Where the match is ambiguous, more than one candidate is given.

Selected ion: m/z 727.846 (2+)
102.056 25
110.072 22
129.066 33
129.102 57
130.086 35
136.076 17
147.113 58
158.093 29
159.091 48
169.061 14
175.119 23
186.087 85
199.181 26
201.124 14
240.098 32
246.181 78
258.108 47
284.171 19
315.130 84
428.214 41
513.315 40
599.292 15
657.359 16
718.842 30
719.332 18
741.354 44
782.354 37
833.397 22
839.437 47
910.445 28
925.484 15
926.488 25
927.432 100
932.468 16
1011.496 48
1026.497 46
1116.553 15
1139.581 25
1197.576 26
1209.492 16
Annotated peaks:
147.11 y1 +K
246.18 y2 +V
782.35 y6
910.45 y7 +K
1011.50 y8 +T
1197.58 y9 +W
599.29 y9^2
258.11 b2 +EQ
129.10 y1-H2O
130.09 y1-NH3
240.10 b2-H2O
102.06 a1
718.84 prec-H2O^2
719.33 prec-NH3^2
136.08 imm Y
159.09 imm W
First choice: EQWTKYEEDVK, high
Formula: C65H95N15O23
Calculated monoisotopic mass: 1453.6725 Da
Share of listed intensity explained: 42%
Bond coverage: 6 of 10
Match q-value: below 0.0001
Protein match: Cytochrome b-c1 complex subunit 7 (UQCR-14, Q9VXI6)
Precursor neutral mass: 1453.677 Da
Order taken from the database: E1-Q2, Y6-D9

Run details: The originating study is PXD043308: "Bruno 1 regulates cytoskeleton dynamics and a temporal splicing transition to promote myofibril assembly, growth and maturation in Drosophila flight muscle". The sample was sourced from Drosophila melanogaster. Recorded for this sample: material: flight muscle. Protease: trypsin. Mass spectrometer: Q Exactive HF. Fragmentation method: HCD.